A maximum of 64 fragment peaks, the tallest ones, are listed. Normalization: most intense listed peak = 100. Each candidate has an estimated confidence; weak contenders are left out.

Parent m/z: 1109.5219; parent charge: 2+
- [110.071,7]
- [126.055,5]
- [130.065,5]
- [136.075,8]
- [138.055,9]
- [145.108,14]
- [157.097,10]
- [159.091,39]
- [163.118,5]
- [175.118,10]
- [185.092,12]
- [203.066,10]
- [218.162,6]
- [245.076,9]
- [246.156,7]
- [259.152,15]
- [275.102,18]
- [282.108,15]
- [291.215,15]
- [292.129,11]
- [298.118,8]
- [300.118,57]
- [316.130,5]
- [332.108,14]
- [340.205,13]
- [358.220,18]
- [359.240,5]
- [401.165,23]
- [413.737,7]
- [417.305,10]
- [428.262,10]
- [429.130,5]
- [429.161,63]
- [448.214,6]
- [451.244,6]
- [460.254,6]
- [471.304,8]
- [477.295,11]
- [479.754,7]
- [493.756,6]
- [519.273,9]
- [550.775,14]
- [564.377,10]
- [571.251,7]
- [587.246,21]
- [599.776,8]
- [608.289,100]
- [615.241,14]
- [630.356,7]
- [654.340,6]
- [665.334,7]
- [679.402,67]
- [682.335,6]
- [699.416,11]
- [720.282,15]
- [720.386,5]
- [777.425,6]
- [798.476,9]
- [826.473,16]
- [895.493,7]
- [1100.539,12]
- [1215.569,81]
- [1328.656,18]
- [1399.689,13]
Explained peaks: [(145.108, "whole tag"), (159.091, "imm. W"), (282.108, "internal PSD-H2O"), (292.129, "y2"), (300.118, "internal PSD"), (332.108, "internal SDE"), (417.305, "b1"), (429.161, "internal PSDE"), (564.377, "b2"), (615.241, "internal PSDEW"), (679.402, "b3"), (720.282, "y6"), (798.476, "a4"), (826.473, "b4"), (1100.539, "b6"), (1215.569, "b7"), (1328.656, "b8"), (1399.689, "b9")]
Best candidate: [iTRAQ4plex]-K[iTRAQ4plex]FDFC[Carbamidomethyl]NDIAVPSDEWS (confidence 0.99)
Elemental formula: C94[13C]6H144N22[15N]2O31S
Monoisotopic mass: 2217.0292 Da
Mass error: +0.0 ppm
Explained intensity: 48%
Cleavages seen: 10 of 15
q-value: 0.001
Protein's organism: Mus musculus

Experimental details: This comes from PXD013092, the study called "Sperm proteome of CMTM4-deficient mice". The sample was sourced from Mus musculus. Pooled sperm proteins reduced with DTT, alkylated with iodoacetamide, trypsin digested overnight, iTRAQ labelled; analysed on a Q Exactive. The sample: material: sperm; itraq mix: Cmtm4 knockout and wild type. The digestion used trypsin. MS used: Q Exactive.